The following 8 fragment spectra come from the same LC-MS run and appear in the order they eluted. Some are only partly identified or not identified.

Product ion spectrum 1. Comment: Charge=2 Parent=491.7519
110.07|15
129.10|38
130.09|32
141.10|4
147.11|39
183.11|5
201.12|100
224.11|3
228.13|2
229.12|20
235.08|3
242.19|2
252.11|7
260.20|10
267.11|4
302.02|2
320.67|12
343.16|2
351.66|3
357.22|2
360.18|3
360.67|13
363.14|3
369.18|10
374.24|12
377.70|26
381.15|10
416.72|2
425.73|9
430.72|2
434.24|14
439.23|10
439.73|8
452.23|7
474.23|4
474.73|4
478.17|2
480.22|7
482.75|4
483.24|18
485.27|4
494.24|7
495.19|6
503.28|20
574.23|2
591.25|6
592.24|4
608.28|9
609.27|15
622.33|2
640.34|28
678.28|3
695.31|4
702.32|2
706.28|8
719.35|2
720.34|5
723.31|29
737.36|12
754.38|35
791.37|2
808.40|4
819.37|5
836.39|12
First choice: DLNHENLK (confidence 0.99)
Chemical formula: C41H67N13O15 | Calculated mass: 981.4880 Da | Species: Homo sapiens | Neutral mass: 981.489 Da
Assigned peaks:
110.07|15 H immonium
129.10|38 y1-H2O
130.09|32 y1-NH3
141.10|4 unknown
147.11|39 y1
183.11|5 unknown
201.12|100 a2
224.11|3 int. NH-CO
228.13|2 int. LN
229.12|20 b2
235.08|3 unknown
242.19|2 y2-H2O
252.11|7 int. NH
260.20|10 y2
267.11|4 int. HE
302.02|2 unknown
320.67|12 y5 2+
343.16|2 b3
351.66|3 unknown
357.22|2 y3-NH3
360.18|3 unknown
360.67|13 unknown
363.14|3 int. NHE-H2O
369.18|10 y6-NH3 2+
374.24|12 y3
377.70|26 y6 2+
381.15|10 int. NHE
416.72|2 unknown
425.73|9 y7-NH3 2+
430.72|2 unknown
434.24|14 y7 2+
439.23|10 unknown
439.73|8 unknown
452.23|7 a4
474.23|4 unknown
474.73|4 unknown
478.17|2 unknown
480.22|7 b4
482.75|4 p-H2O 2+
483.24|18 p-NH3 2+
485.27|4 y4-H2O
494.24|7 int. LNHE
495.19|6 unknown
503.28|20 y4
574.23|2 unknown
591.25|6 b5-H2O
592.24|4 b5-NH3
608.28|9 unknown
609.27|15 b5
622.33|2 y5-H2O
640.34|28 y5
678.28|3 unknown
695.31|4 a6
702.32|2 unknown
706.28|8 b6-NH3
719.35|2 unknown
720.34|5 unknown
723.31|29 b6
737.36|12 y6-NH3
754.38|35 y6
791.37|2 unknown
808.40|4 a7
819.37|5 b7-NH3
836.39|12 b7

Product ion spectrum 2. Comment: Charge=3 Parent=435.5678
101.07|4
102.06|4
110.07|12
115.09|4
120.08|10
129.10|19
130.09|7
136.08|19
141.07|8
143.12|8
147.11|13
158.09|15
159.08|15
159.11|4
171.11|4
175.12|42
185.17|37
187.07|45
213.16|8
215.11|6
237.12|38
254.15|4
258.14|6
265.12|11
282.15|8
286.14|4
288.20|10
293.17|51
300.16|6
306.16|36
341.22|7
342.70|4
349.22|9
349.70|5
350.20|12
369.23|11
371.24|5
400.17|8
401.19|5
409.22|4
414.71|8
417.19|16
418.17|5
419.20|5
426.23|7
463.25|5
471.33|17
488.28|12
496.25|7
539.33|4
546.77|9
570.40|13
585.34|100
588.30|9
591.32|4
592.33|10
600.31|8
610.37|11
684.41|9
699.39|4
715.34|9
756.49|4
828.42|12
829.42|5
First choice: VITYLDHSTQK (confidence 0.98)
Chemical formula: C58H93N15O19 | Calculated mass: 1303.6772 Da | Species: Homo sapiens | Neutral mass: 1303.682 Da
Assigned peaks:
101.07|4 Q immonium
102.06|4 unknown
110.07|12 H immonium
115.09|4 unknown
120.08|10 unknown
129.10|19 y1-H2O
130.09|7 y1-NH3
136.08|19 Y immonium
141.07|8 unknown
143.12|8 unknown
147.11|13 y1
158.09|15 unknown
159.08|15 unknown
159.11|4 unknown
171.11|4 unknown
175.12|42 unknown
185.17|37 a2
187.07|45 unknown
213.16|8 b2
215.11|6 unknown
237.12|38 unknown
254.15|4 unknown
258.14|6 y2-NH3
265.12|11 unknown
282.15|8 unknown
286.14|4 unknown
288.20|10 unknown
293.17|51 unknown
300.16|6 unknown
306.16|36 unknown
341.22|7 unknown
342.70|4 unknown
349.22|9 unknown
349.70|5 unknown
350.20|12 unknown
369.23|11 unknown
371.24|5 unknown
400.17|8 unknown
401.19|5 unknown
409.22|4 unknown
414.71|8 y7 2+
417.19|16 unknown
418.17|5 unknown
419.20|5 unknown
426.23|7 unknown
463.25|5 y4
471.33|17 unknown
488.28|12 unknown
496.25|7 y8 2+
539.33|4 unknown
546.77|9 y9 2+
570.40|13 unknown
585.34|100 unknown
588.30|9 unknown
591.32|4 unknown
592.33|10 unknown
600.31|8 y5
610.37|11 unknown
684.41|9 unknown
699.39|4 unknown
715.34|9 y6
756.49|4 unknown
828.42|12 y7
829.42|5 unknown

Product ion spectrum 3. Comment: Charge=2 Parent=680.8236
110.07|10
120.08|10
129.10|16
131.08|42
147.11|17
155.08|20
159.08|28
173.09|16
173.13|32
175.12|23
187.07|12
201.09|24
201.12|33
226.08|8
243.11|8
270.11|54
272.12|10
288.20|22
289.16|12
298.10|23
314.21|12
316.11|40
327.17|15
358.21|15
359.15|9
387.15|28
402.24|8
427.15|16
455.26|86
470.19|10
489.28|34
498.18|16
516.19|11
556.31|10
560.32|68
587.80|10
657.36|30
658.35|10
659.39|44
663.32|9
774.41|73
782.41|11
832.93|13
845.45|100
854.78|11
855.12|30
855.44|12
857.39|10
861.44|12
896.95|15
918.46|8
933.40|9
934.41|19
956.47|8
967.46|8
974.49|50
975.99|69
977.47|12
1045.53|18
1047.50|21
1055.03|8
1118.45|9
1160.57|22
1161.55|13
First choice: [+27.9949]-ATDAEADVASLNR (confidence 0.60) / AT[+27.9949]DAEADVASLNR (confidence 0.25) / none of these (confidence 0.15)
Neutral mass: 1359.633 Da
Assigned peaks, assuming the first:
110.07|10 unknown
120.08|10 unknown
129.10|16 unknown
131.08|42 int. AS-CO
147.11|17 unknown
155.08|20 unknown
159.08|28 int. AS
173.09|16 a2
173.13|32 int. SL-CO
175.12|23 y1
187.07|12 int. DA
201.09|24 b2
201.12|33 int. SL
226.08|8 unknown
243.11|8 unknown
270.11|54 unknown
272.12|10 int. AEA
288.20|22 unknown
289.16|12 y2
298.10|23 b3-H2O
314.21|12 unknown
316.11|40 b3
327.17|15 unknown
358.21|15 unknown
359.15|9 a4
387.15|28 b4
402.24|8 y3
427.15|16 unknown
455.26|86 unknown
470.19|10 unknown
489.28|34 y4
498.18|16 b5-H2O
516.19|11 b5
556.31|10 unknown
560.32|68 y5
587.80|10 unknown
657.36|30 unknown
658.35|10 unknown
659.39|44 y6
663.32|9 unknown
774.41|73 y7
782.41|11 unknown
832.93|13 unknown
845.45|100 y8
854.78|11 unknown
855.12|30 unknown
855.44|12 unknown
857.39|10 unknown
861.44|12 unknown
896.95|15 unknown
918.46|8 unknown
933.40|9 unknown
934.41|19 unknown
956.47|8 y9-H2O
967.46|8 unknown
974.49|50 y9
975.99|69 unknown
977.47|12 unknown
1045.53|18 y10
1047.50|21 unknown
1055.03|8 unknown
1118.45|9 unknown
1160.57|22 y11
1161.55|13 unknown

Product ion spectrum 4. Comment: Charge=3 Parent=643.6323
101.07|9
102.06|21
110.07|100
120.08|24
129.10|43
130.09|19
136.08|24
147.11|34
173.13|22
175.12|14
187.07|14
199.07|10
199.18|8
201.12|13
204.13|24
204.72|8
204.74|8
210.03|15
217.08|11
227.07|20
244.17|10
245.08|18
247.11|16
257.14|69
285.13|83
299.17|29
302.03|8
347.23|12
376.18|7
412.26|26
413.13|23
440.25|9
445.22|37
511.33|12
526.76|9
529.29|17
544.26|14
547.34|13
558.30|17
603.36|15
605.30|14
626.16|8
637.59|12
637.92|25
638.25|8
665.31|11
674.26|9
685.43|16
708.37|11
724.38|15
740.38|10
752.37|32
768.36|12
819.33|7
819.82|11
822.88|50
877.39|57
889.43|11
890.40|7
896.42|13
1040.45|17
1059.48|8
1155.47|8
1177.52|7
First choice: HFPEAGIHYPDSTTGDGK (confidence 0.99)
Chemical formula: C85H121N23O29 | Calculated mass: 1927.8701 Da | Species: Homo sapiens | Neutral mass: 1927.875 Da
Assigned peaks:
101.07|9 unknown
102.06|21 E immonium
110.07|100 H immonium
120.08|24 F immonium
129.10|43 y1-H2O
130.09|19 y1-NH3
136.08|24 Y immonium
147.11|34 y1
173.13|22 unknown
175.12|14 unknown
187.07|14 unknown
199.07|10 unknown
199.18|8 unknown
201.12|13 unknown
204.13|24 y2
204.72|8 unknown
204.74|8 unknown
210.03|15 unknown
217.08|11 unknown
227.07|20 unknown
244.17|10 unknown
245.08|18 unknown
247.11|16 unknown
257.14|69 a2
285.13|83 b2
299.17|29 unknown
302.03|8 unknown
347.23|12 unknown
376.18|7 y4
412.26|26 unknown
413.13|23 unknown
440.25|9 unknown
445.22|37 b8 2+
511.33|12 unknown
526.76|9 b9 2+
529.29|17 unknown
544.26|14 unknown
547.34|13 unknown
558.30|17 unknown
603.36|15 unknown
605.30|14 int. PEAGIH
626.16|8 unknown
637.59|12 unknown
637.92|25 unknown
638.25|8 unknown
665.31|11 y7
674.26|9 unknown
685.43|16 unknown
708.37|11 unknown
724.38|15 a7
740.38|10 unknown
752.37|32 b7
768.36|12 b14-H2O 2+
819.33|7 unknown
819.82|11 unknown
822.88|50 y16 2+
877.39|57 y9
889.43|11 b8
890.40|7 unknown
896.42|13 y17 2+
1040.45|17 y10
1059.48|8 unknown
1155.47|8 unknown
1177.52|7 y11

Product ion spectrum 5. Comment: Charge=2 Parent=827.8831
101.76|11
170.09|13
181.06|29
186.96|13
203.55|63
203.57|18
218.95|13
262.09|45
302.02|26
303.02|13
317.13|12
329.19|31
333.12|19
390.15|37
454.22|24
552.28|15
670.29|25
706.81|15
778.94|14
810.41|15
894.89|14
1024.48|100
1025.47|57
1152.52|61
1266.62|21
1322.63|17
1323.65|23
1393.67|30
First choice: NM[+15.9949]AGLGAPSAVSEC[+57.0215]FK (confidence 0.90)
Chemical formula: C69H111N19O24S2 | Calculated mass: 1653.7491 Da | Species: Homo sapiens | Neutral mass: 1653.752 Da
Assigned peaks:
101.76|11 unknown
170.09|13 unknown
181.06|29 unknown
186.96|13 unknown
203.55|63 unknown
203.57|18 unknown
218.95|13 unknown
262.09|45 b2
302.02|26 unknown
303.02|13 unknown
317.13|12 unknown
329.19|31 unknown
333.12|19 b3
390.15|37 b4
454.22|24 y3
552.28|15 unknown
670.29|25 y5
706.81|15 unknown
778.94|14 unknown
810.41|15 unknown
894.89|14 unknown
1024.48|100 y9
1025.47|57 unknown
1152.52|61 y11
1266.62|21 unknown
1322.63|17 y13
1323.65|23 unknown
1393.67|30 y14

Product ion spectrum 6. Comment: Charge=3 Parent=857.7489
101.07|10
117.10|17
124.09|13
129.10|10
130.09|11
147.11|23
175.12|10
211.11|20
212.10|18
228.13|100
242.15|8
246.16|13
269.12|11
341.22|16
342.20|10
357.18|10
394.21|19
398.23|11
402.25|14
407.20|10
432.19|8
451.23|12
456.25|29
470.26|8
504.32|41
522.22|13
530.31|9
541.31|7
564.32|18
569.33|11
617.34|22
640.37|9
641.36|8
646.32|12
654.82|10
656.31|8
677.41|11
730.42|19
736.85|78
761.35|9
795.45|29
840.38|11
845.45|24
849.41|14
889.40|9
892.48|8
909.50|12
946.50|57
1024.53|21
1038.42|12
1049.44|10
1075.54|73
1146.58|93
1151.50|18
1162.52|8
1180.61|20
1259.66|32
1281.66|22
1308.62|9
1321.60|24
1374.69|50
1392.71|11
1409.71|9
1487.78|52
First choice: PNGYTLDQC[+57.0215]IQTGVDNPGHPFIK (confidence 0.99)
Chemical formula: C113H171N31O36S | Calculated mass: 2570.2224 Da | Species: Homo sapiens | Neutral mass: 2570.225 Da
Assigned peaks:
101.07|10 Q immonium
117.10|17 unknown
124.09|13 unknown
129.10|10 y1-H2O
130.09|11 y1-NH3
147.11|23 y1
175.12|10 unknown
211.11|20 unknown
212.10|18 b2
228.13|100 unknown
242.15|8 unknown
246.16|13 unknown
269.12|11 b3
341.22|16 unknown
342.20|10 unknown
357.18|10 int. LDQ
394.21|19 unknown
398.23|11 y7 2+
402.25|14 unknown
407.20|10 unknown
432.19|8 b4
451.23|12 unknown
456.25|29 unknown
470.26|8 unknown
504.32|41 y4
522.22|13 unknown
530.31|9 unknown
541.31|7 unknown
564.32|18 unknown
569.33|11 unknown
617.34|22 unknown
640.37|9 unknown
641.36|8 unknown
646.32|12 b6
654.82|10 unknown
656.31|8 unknown
677.41|11 unknown
730.42|19 unknown
736.85|78 unknown
761.35|9 b7
795.45|29 y7
840.38|11 unknown
845.45|24 unknown
849.41|14 unknown
889.40|9 b8
892.48|8 unknown
909.50|12 y8
946.50|57 unknown
1024.53|21 y9
1038.42|12 unknown
1049.44|10 b9
1075.54|73 unknown
1146.58|93 unknown
1151.50|18 unknown
1162.52|8 b10
1180.61|20 y11
1259.66|32 unknown
1281.66|22 y12
1308.62|9 unknown
1321.60|24 unknown
1374.69|50 unknown
1392.71|11 unknown
1409.71|9 y13
1487.78|52 unknown

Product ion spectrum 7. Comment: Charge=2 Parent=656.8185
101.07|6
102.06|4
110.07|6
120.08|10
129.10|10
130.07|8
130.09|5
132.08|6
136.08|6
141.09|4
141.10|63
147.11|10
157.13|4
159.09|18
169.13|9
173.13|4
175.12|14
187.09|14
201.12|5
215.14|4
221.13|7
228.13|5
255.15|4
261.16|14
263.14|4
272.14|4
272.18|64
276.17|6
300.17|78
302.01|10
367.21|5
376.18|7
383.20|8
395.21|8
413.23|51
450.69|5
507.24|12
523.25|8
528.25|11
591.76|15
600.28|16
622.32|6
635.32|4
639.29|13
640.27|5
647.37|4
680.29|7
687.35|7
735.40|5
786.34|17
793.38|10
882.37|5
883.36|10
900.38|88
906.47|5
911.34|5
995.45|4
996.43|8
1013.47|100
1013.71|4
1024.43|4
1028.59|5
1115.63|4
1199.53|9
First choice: IWINEEDHTR (confidence 0.99)
Chemical formula: C57H85N17O19 | Calculated mass: 1311.6208 Da | Species: Homo sapiens | Neutral mass: 1311.622 Da
Assigned peaks:
101.07|6 unknown
102.06|4 E immonium
110.07|6 H immonium
120.08|10 unknown
129.10|10 unknown
130.07|8 unknown
130.09|5 unknown
132.08|6 unknown
136.08|6 unknown
141.09|4 unknown
141.10|63 unknown
147.11|10 unknown
157.13|4 unknown
159.09|18 W immonium
169.13|9 unknown
173.13|4 unknown
175.12|14 y1
187.09|14 unknown
201.12|5 unknown
215.14|4 unknown
221.13|7 unknown
228.13|5 int. IN
255.15|4 unknown
261.16|14 unknown
263.14|4 unknown
272.14|4 unknown
272.18|64 a2
276.17|6 y2
300.17|78 b2
302.01|10 unknown
367.21|5 unknown
376.18|7 unknown
383.20|8 unknown
395.21|8 unknown
413.23|51 y3
450.69|5 y7 2+
507.24|12 y8 2+
523.25|8 unknown
528.25|11 y4
591.76|15 y9-NH3 2+
600.28|16 y9 2+
622.32|6 unknown
635.32|4 unknown
639.29|13 y5-H2O
640.27|5 y5-NH3
647.37|4 unknown
680.29|7 unknown
687.35|7 unknown
735.40|5 unknown
786.34|17 y6
793.38|10 unknown
882.37|5 y7-H2O
883.36|10 y7-NH3
900.38|88 y7
906.47|5 unknown
911.34|5 unknown
995.45|4 y8-H2O
996.43|8 y8-NH3
1013.47|100 y8
1013.71|4 unknown
1024.43|4 unknown
1028.59|5 unknown
1115.63|4 unknown
1199.53|9 unknown

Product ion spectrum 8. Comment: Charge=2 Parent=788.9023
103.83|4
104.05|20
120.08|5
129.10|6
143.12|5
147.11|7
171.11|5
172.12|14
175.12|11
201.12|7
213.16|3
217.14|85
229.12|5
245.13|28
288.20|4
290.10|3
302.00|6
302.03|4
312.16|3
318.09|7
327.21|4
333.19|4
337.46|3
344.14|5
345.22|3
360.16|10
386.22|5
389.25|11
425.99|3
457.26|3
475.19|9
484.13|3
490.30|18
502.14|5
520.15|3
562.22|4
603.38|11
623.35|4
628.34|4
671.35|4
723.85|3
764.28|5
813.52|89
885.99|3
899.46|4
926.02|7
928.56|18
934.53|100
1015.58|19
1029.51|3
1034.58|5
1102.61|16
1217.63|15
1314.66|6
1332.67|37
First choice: MLDDSSDPILTTIR (confidence 0.99)
Chemical formula: C66H113N17O25S | Calculated mass: 1575.7814 Da | Species: Homo sapiens | Neutral mass: 1575.790 Da
Assigned peaks:
103.83|4 unknown
104.05|20 M immonium
120.08|5 unknown
129.10|6 unknown
143.12|5 unknown
147.11|7 unknown
171.11|5 unknown
172.12|14 unknown
175.12|11 y1
201.12|7 int. LD-CO
213.16|3 unknown
217.14|85 a2
229.12|5 int. LD
245.13|28 b2
288.20|4 y2
290.10|3 int. DSS
302.00|6 unknown
302.03|4 unknown
312.16|3 unknown
318.09|7 int. DDS
327.21|4 unknown
333.19|4 unknown
337.46|3 unknown
344.14|5 int. LDD
345.22|3 unknown
360.16|10 b3
386.22|5 unknown
389.25|11 y3
425.99|3 unknown
457.26|3 unknown
475.19|9 b4
484.13|3 unknown
490.30|18 y4
502.14|5 unknown
520.15|3 unknown
562.22|4 b5
603.38|11 y5
623.35|4 unknown
628.34|4 unknown
671.35|4 unknown
723.85|3 unknown
764.28|5 b7
813.52|89 y7
885.99|3 unknown
899.46|4 unknown
926.02|7 unknown
928.56|18 y8
934.53|100 unknown
1015.58|19 y9
1029.51|3 unknown
1034.58|5 unknown
1102.61|16 y10
1217.63|15 y11
1314.66|6 y12-H2O
1332.67|37 y12

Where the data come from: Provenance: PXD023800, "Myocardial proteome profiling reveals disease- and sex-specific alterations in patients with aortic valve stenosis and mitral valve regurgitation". Species sampled: Homo sapiens. Sample details: run type: pooled QC; method: Q Exactive HF-X, label-free data-dependent acquisition, unfractionated. Protein digestion was performed with trypsin. Dissociation method: HCD.